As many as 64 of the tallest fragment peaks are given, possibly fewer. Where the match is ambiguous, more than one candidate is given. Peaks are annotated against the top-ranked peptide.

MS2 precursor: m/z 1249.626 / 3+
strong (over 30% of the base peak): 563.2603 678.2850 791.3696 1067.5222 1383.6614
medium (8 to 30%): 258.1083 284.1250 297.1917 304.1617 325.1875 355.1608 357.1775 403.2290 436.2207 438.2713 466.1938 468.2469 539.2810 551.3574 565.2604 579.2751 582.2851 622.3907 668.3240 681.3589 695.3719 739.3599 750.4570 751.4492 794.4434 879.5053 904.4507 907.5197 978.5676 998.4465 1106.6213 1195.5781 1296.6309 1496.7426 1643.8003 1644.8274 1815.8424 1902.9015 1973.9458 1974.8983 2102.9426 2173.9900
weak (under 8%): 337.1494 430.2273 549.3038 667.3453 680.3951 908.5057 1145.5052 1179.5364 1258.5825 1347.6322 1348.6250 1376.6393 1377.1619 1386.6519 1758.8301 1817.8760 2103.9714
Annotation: 304.1617 [y2 +ER]; 403.2290 [y3 +V]; 563.2603 [y4 +C(+57.02)]; 678.2850 [y5 +D]; 791.3696 [y6 +L]; 904.4507 [y7 +I]; 1067.5222 [y8 +Y]; 1195.5781 [y9 +Q]; 1296.6309 [y10 +T]; 1383.6614 [y11 +S]; 1496.7426 [y12 +I]; 1643.8003 [y13 +F]; 1758.8301 [y14 +D]; 1815.8424 [y15 +G]; 1902.9015 [y16 +S]; 1973.9458 [y17 +A]; 2102.9426 [y18 +E]; 2173.9900 [y19 +A]; 357.1775 [b3 +VQE]; 582.2851 [b6 +PGA]; 681.3589 [b7 +V]; 794.4434 [b8 +L]; 907.5197 [b9 +L]; 978.5676 [b10 +A]; 1106.6213 [b11 +Q]; 1376.6393 [y25-NH3(2+)]; 436.2207 [b4-H2O]; 565.2604 [b6-NH3]; 258.1083 [internal QE]; 284.1250 [internal EPG]; 325.1875 [internal PGAV]; 337.1494 [internal QEP-H2O]; 355.1608 [internal QEP]; 430.2273 [internal ISTQ]; 438.2713 [internal PGAVL]; 468.2469 [internal PGEAL]; 539.2810 [internal PGEALA]; 551.3574 [internal PGAVLL]
Leading candidate: VQEPGAVLLAQPGEALAEASGDFISTQYILDC(+57.02)VER - 99%
Theoretical neutral mass: 3745.8509 Da
Intensity explained: 77%
Bonds covered: 25 of 34
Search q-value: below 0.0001
Protein: Telomeric repeat-binding factor 2-interacting protein 1 (TERF2IP, Q9NYB0)
Location: 56-90
Observed mass: 3745.856 Da

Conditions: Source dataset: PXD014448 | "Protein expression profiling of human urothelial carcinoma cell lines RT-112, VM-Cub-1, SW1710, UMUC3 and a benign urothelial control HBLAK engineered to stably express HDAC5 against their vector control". Sample: Homo sapiens. Sample conditions: strain: RT-112; material: cultured cells; genotype: empty vector control; health: urothelial carcinoma; medium: DMEM GlutaMAX with 10% fetal calf serum. The digest was prepared with trypsin. For these measurements the instrument was Q Exactive and fragmentation was done by HCD.